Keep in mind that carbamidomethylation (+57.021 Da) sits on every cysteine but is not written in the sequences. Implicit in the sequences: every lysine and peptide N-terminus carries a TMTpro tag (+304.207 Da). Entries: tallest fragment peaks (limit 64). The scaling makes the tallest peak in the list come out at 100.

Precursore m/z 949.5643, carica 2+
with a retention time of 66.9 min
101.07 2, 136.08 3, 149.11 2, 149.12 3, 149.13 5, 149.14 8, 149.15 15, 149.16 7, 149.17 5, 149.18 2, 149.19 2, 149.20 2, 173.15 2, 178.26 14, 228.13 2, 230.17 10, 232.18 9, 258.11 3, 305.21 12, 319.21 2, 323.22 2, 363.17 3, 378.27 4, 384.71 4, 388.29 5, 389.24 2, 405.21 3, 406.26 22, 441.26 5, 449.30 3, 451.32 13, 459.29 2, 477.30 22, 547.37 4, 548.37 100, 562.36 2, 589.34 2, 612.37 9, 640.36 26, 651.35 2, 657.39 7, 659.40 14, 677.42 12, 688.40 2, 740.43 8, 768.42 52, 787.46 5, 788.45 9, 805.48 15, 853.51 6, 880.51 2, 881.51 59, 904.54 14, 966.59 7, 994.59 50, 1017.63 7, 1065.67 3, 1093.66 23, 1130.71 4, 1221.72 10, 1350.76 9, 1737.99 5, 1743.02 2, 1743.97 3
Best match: TAYQLLVQEPK
Probability correct: 99%
Runners-up: none found
Modifications: only the fixed ones | Elemental formula: C75[13C]14H146N16[15N]4O24 | Calculated mass: 1897.1170 Da | Matched intensity: 80% | Bond coverage: 10 of 10 | Measured neutral mass: 1897.114 Da | Order taken from the database: none
Assignments: 548.37 -> y2; 881.51 -> b5; 768.42 -> b4; 994.59 -> b6; 640.36 -> b3; 1093.66 -> b7; 477.30 -> b2; 406.26 -> b1; 805.48 -> y4; 659.40 -> y3-H2O; 904.54 -> y5; 451.32 -> y1; 677.42 -> y3; 305.21 -> intact tag; 1221.72 -> b8; 788.45 -> y4-NH3; 612.37 -> a3; 1350.76 -> b9; 740.43 -> a4; 1017.63 -> y6; 966.59 -> a6; 853.51 -> a5; 787.46 -> y4-H2O; 378.27 -> a1; 1130.71 -> y7; 258.11 -> QE internal; 136.08 -> immonium Y; 405.21 -> YQL internal; 363.17 -> AYQ internal; 449.30 -> a2; 1065.67 -> a7; 459.29 -> b2-H2O; 228.13 -> VQ internal; 101.07 -> immonium Q

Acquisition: The sample was obtained from Mus musculus. The protease here was trypsin. Precursors were fragmented using HCD; instrument: Orbitrap Fusion Lumos.